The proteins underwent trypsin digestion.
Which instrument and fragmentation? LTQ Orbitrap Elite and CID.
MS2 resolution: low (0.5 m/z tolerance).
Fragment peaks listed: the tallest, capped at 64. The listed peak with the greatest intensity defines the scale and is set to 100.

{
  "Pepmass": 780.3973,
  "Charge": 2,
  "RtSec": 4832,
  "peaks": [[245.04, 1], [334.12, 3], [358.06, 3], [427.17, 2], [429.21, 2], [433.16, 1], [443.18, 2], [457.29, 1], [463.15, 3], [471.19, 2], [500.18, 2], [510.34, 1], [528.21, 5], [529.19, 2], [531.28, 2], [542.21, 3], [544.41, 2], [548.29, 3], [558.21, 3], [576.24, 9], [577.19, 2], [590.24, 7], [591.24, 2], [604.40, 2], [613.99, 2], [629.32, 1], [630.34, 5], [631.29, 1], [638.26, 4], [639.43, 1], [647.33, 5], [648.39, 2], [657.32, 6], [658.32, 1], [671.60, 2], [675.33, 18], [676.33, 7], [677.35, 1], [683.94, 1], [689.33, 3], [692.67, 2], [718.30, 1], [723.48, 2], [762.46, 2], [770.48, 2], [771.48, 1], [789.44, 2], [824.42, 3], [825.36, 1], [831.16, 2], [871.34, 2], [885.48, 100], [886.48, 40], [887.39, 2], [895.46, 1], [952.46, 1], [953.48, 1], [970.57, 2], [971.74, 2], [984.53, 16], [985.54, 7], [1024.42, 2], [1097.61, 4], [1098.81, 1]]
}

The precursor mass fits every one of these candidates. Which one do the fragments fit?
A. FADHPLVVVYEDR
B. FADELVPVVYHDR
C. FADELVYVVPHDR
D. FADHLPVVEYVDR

B
Match counts for b and y ions: 4 for A, 15 for B, 11 for C and 4 for D.

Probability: 99%
Matched peaks: 885.48 = y7 | 886.48 = y7 isotope | 675.33 = b6 | 984.53 = y8 | 576.24 = b5 | 590.24 = y4 | 676.33 = b6 isotope | 985.54 = y8 isotope | 657.32 = b6-18 | 647.33 = a6 | 1097.61 = y9 | 463.15 = b4 | 689.33 = y5 | 558.21 = b5-18 | 548.29 = a5 | 334.12 = b3 | 577.19 = b5 isotope | 613.99 = y10^2 | 770.48 = y6-18 | 591.24 = y4 isotope | 1098.81 = y9 isotope | 771.48 = y6-18 isotope | 658.32 = b6-18 isotope